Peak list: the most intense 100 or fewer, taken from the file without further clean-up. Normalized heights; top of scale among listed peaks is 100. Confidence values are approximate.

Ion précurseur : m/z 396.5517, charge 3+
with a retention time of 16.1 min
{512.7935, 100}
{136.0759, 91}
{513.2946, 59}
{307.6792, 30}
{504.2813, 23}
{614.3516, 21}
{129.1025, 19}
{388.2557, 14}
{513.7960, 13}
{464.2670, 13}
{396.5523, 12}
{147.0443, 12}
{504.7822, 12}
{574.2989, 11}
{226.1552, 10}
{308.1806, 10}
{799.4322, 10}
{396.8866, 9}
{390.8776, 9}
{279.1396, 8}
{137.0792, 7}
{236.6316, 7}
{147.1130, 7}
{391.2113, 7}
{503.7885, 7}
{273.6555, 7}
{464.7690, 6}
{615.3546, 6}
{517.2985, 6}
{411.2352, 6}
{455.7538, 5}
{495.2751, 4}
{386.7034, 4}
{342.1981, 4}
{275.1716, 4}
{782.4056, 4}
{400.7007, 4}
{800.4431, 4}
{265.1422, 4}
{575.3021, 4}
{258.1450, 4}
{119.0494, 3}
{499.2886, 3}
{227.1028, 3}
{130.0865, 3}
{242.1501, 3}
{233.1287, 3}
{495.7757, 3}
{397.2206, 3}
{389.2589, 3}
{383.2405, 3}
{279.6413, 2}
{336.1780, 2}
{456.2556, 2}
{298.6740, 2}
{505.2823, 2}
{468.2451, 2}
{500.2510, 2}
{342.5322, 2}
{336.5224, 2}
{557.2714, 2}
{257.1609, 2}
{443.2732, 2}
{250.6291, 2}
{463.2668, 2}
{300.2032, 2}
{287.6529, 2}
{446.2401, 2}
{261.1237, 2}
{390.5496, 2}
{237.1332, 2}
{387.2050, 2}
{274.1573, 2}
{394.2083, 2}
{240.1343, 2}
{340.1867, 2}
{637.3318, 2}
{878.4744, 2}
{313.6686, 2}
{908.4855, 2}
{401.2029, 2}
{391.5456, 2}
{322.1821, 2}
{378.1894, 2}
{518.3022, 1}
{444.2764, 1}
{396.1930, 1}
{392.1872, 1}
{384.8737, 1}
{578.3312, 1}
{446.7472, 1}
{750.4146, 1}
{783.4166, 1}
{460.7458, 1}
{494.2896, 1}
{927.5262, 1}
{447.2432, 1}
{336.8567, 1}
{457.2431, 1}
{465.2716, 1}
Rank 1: YPKGQPELQK [confident, 99%]
Elemental formula: C54H86N14O16
Theoretical neutral mass: 1186.6346 Da
Explained intensity: 87%
Bond coverage: 9 of 9
Measured neutral mass: 1186.633 Da
Order taken from the database: none
Peak labels: 129.1025 y1-H2O, 130.0865 y1-NH3, 136.0759 imm Y, 137.0792 imm Y+i, 147.1130 y1, 226.1552 internal PK, 227.1028 internal PE, 233.1287 a2, 242.1501 internal LQ, 257.1609 y2-H2O, 258.1450 y2-NH3, 261.1237 b2, 275.1716 y2, 279.1396 b5-NH3²⁺, 279.6413 b5-NH3²⁺+i, 287.6529 b5²⁺, 298.6740 y5-H2O²⁺, 307.6792 y5²⁺, 308.1806 y5²⁺+i, 336.1780 b6²⁺, 340.1867 internal PEL, 342.1981 y9³⁺, 342.5322 y9³⁺+i, 388.2557 y3, 389.2589 y3+i, 390.5496 prec-H2O³⁺, 390.8776 prec-NH3³⁺, 391.2113 prec-NH3³⁺+i, 391.5456 prec-NH3³⁺+2i, 392.1872 b7-NH3²⁺, 396.5523 prec³⁺, 396.8866 prec³⁺+i, 397.2206 prec³⁺+2i, 400.7007 b7²⁺, 401.2029 b7²⁺+i, 411.2352 internal PKGQ, 446.2401 b4, 447.2432 b4+i, 455.7538 y8-NH3²⁺, 456.2556 y8-NH3²⁺+i, 457.2431 b8²⁺, 464.2670 y8²⁺, 464.7690 y8²⁺+i, 465.2716 y8²⁺+2i, 468.2451 internal QPEL, 499.2886 y4-H2O, 503.7885 y9-H2O²⁺, 504.2813 y9-NH3²⁺, 504.7822 y9-NH3²⁺+i, 505.2823 y9-NH3²⁺+2i, 512.7935 y9²⁺, 513.2946 y9²⁺+i, 513.7960 y9²⁺+2i, 517.2985 y4, 518.3022 y4+i, 557.2714 b5-NH3, 574.2989 b5, 575.3021 b5+i, 614.3516 y5, 615.3546 y5+i, 637.3318 internal PKGQPE, 782.4056 y7-NH3, 799.4322 y7, 927.5262 y8

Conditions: Experimental condition: run type: standard. Fragmentation used: HCD. No biological sample was used; the peptides were synthesised.